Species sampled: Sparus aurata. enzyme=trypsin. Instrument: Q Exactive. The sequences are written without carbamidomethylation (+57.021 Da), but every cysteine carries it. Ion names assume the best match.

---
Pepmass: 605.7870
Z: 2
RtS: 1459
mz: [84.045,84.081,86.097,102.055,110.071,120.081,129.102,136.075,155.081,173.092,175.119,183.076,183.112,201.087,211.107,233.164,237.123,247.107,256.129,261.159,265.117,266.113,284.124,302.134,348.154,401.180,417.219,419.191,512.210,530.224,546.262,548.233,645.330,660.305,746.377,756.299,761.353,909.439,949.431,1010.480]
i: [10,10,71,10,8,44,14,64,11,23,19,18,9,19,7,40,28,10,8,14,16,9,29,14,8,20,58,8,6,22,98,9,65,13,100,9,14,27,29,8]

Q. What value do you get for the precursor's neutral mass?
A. The neutral mass is 1209.559 Da, from (m/z − 1.00728) × 2.

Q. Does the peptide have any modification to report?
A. No reportable modification.

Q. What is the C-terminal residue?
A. Arginine, R.

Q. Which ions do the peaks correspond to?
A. 746.377 y7; 546.262 y5; 645.330 y6; 136.075 Imm-Y; 417.219 y4; 284.124 b3-H2O; 237.123 int(TY-CO); 909.439 y8; 173.092 a2; 201.087 b2; 175.119 y1; 183.076 b2-H2O; 265.117 int(TY); 302.134 b3; 84.045 Imm-E-H2O; 247.107 int(TY-H2O); 102.055 a1; 548.233 b5-H2O; 1010.480 y9

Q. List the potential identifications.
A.
#1 EATYTVEGGQR: 99%

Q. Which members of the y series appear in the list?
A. y1, y4, y5, y6, y7, y8 and y9.